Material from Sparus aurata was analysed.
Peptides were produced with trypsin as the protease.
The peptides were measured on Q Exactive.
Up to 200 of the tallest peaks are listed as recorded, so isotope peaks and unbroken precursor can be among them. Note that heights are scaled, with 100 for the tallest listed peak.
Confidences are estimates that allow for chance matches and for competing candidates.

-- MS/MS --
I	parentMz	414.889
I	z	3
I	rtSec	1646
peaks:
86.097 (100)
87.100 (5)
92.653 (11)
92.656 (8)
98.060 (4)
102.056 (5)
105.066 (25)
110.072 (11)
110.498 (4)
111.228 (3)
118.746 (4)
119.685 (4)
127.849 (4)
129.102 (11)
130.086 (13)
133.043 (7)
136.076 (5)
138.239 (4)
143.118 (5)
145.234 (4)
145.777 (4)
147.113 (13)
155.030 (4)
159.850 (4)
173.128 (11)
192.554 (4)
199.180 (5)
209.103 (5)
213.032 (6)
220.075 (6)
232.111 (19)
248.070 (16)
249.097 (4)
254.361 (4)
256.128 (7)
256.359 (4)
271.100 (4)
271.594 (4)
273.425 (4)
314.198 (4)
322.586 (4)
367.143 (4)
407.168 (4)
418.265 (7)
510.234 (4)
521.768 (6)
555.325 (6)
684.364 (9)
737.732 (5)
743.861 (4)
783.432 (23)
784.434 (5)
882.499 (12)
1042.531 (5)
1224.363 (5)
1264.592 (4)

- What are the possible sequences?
  ISC(cam)VVEHASLK
Est. probability: 0.99

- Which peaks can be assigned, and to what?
  y1 = 147.113, y4 = 418.265, y5 = 555.325, y6 = 684.364, y7 = 783.432, y8 = 882.499, y9 = 1042.531, y9^2 = 521.768, y1-18 = 129.102, y1-17 = 130.086, a2 = 173.128, internal HA = 209.103, internal SC(cam)-28 = 220.075, internal SC(cam) = 248.070, imm(L/I) = 86.097, imm(E) = 102.056, imm(H) = 110.072, imm(C(cam)) = 133.043, imm(L/I) isotope = 87.100, y7 isotope = 784.434

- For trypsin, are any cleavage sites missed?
  None.

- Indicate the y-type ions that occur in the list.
  y1, y4, y5, y6, y7, y8 and y9.

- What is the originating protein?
  HLA class II histocompatibility antigen, DRB1-4 beta chain-like (LOC115577687, A0A671TU64), residues 186 to 196; number of other genes with the same peptide: 4.